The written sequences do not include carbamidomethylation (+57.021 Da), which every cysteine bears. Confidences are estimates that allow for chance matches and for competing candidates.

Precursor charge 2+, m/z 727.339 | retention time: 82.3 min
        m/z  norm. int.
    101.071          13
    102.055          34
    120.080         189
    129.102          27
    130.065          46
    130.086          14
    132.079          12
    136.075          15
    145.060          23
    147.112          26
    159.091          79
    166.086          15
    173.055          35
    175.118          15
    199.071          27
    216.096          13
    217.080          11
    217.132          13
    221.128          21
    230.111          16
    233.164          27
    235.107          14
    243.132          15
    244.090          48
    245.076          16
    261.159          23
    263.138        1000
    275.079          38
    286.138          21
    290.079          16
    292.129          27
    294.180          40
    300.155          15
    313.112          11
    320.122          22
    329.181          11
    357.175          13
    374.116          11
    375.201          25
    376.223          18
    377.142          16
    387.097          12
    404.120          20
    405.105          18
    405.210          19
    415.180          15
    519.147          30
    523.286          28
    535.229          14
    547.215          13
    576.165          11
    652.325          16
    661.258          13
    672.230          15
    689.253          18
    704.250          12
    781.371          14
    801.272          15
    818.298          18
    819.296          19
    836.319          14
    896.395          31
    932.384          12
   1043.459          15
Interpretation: FINCEDGLEIPF
ID confidence: 99%
Modified residues: only the fixed ones
Formula: C66H96N14O21S
Monoisotopic mass: 1452.6595 Da
Explained intensity: 68%
Bonds covered: 7 of 11
From protein: Short-chain dehydrogenase (PTTT1_LOCUS43901, A0A8J9SCX4)
Protein positions: 153-164
Protein's organism: Phaeodactylum tricornutum
Order taken from the database: F1-I2, E5-G7, L8-E9
Annotated peaks:
* 102.06 = imm(E)
* 120.08 = imm(F)
* 145.06 = int(DG-28)
* 166.09 = y1
* 173.06 = int(DG)
* 217.08 = int(ED-28)
* 233.16 = a2
* 243.13 = int(LE)
* 245.08 = int(ED)
* 261.16 = b2
* 263.14 = y2
* 275.08 = int(NC)
* 286.14 = int(DGL)
* 290.08 = int(CE)
* 300.16 = int(GLE)
* 375.20 = b3
* 376.22 = y3
* 387.10 = int(CED-18)
* 404.12 = int(NCE)
* 405.11 = int(CED)
* 415.18 = int(EDGL)
* 519.15 = int(NCED)
* 535.23 = b4
* 819.30 = b7-17
* 836.32 = b7
* 932.38 = b8-17

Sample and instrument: The sample derives from Phaeodactylum tricornutum. Experimental condition: material: cells. Proteolytic enzyme: trypsin. Instrument of acquisition: Q Exactive Plus.